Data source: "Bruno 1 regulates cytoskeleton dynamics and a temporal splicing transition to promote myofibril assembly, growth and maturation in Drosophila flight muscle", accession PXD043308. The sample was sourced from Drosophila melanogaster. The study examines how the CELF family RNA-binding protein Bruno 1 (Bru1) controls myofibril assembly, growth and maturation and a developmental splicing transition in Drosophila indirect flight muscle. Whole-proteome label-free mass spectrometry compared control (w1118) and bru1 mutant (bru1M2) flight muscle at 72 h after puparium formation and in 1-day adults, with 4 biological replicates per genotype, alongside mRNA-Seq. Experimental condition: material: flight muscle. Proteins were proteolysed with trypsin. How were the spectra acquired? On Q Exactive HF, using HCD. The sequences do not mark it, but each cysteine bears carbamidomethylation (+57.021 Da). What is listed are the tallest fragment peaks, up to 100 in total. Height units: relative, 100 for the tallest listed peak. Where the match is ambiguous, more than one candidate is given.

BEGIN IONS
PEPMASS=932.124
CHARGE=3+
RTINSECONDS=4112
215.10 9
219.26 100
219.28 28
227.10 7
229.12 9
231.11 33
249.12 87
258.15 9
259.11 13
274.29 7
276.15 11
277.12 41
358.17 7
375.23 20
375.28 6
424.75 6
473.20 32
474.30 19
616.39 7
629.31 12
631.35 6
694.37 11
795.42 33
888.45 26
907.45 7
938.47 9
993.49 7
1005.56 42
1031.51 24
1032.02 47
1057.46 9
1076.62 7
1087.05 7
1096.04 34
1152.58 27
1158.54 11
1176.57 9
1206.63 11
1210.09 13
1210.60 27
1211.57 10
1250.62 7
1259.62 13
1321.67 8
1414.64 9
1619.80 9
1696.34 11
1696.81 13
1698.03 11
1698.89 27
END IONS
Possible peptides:
- EFVDLEWTRPEADGGSPITGYVVEK 0.99
Matched intensity: 61% | Backbone bonds with an ion: 15 of 24 | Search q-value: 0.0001 | Protein's organism: Drosophila melanogaster | Residues whose order the peaks leave open: E1-F2, T8-R9, P10-A12, G14-S16, P17-I18, G20-Y21, E24-K25
Fragment ions: 215.10 -> VD internal, 227.10 -> PE internal, 229.12 -> DL internal, 249.12 -> a2, 258.15 -> y2-H2O, 259.11 -> b2-H2O, 276.15 -> y2, 277.12 -> b2, 358.17 -> b3-H2O, 375.23 -> y3, 473.20 -> b4-H2O, 474.30 -> y4, 631.35 -> PITGYV internal, 694.37 -> y6, 795.42 -> y7, 938.47 -> y18++, 1005.56 -> y9, 1031.51 -> y19++, 1032.02 -> y19++ iso1, 1087.05 -> y20-H2O++, 1096.04 -> y20++, 1152.58 -> y21++, 1158.54 -> b9-H2O, 1176.57 -> b9, 1206.63 -> y12, 1210.09 -> y22++, 1250.62 -> y23-H2O++, 1259.62 -> y23++, 1321.67 -> y13